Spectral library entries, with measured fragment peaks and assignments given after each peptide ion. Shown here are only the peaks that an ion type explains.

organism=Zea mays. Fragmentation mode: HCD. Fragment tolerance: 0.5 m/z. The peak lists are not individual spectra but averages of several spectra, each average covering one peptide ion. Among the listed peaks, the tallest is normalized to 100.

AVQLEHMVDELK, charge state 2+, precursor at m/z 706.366
130.05	47	y1-NH3+
143.07	95	a2+
147.14	100	y1+
171.14	52	b2+
242.19	35	y2-H2O+
243.18	53	y2-NH3+
260.21	90	y2+
299.21	93	b3+
371.27	41	y3-H2O+
389.29	38	y3+
436.24	31	y7++
504.38	35	y4+
603.48	56	y5+
621.51	37	y10++
678.52	42	b6+
697.68	31	prec-H2O++
734.50	66	y6+
735.63	24	y6+ M+1
809.53	40	b7+
854.48	33	y7-NH3+
871.52	82	y7+
872.55	38	y7+ M+1
908.62	33	b8+
1000.51	80	y8+
1023.63	42	b9+
1113.68	67	y9+
1114.72	30	y9+ M+1
1152.56	76	b10+
1153.64	25	b10+ M+1
1224.61	26	y10-NH3+
1241.75	27	y10+
Posterior probability: 99%

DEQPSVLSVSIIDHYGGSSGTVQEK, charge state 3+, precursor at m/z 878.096
136.06	13	immonium Y
147.18	11	y1+
217.10	37	a2+
245.09	42	b2+
258.18	12	y2-H2O+
373.21	20	b3+
486.32	10	y4-NH3+
748.53	11	y7+
839.73	23	y16++
932.79	42	y18++
937.59	12	b9-H2O+
949.53	33	y10+
950.54	11	y10+ M+1
989.31	54	y19++
1038.79	13	y20++
1065.63	13	b21++
1082.43	21	y21++
1112.65	22	y11+
1113.61	12	y11+ M+1
1130.90	100	y22++
1249.74	20	y12+
1364.72	18	y13+
1365.74	13	y13+ M+1
1477.81	16	y14+
1478.78	10	y14+ M+1
1677.99	11	y16+
Posterior probability: 99%

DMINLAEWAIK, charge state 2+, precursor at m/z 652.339
147.14	25	y1+
159.08	12	immonium W
219.11	100	a2+
247.12	74	b2+
260.18	13	y2+
314.26	6	y3-NH3+
331.28	16	y3+
360.25	15	b3+
457.37	7	b4-NH3+
474.22	9	b4+
517.38	32	y4+
587.46	12	b5+
628.36	7	y5-H2O+
646.44	27	y5+
647.40	7	y5+ M+1
717.49	64	y6+
718.50	14	y6+ M+1
830.59	38	y7+
831.69	11	y7+ M+1
944.56	87	y8+
945.56	24	y8+ M+1
1057.66	27	y9+
1058.75	11	y9+ M+1
Posterior probability: 99%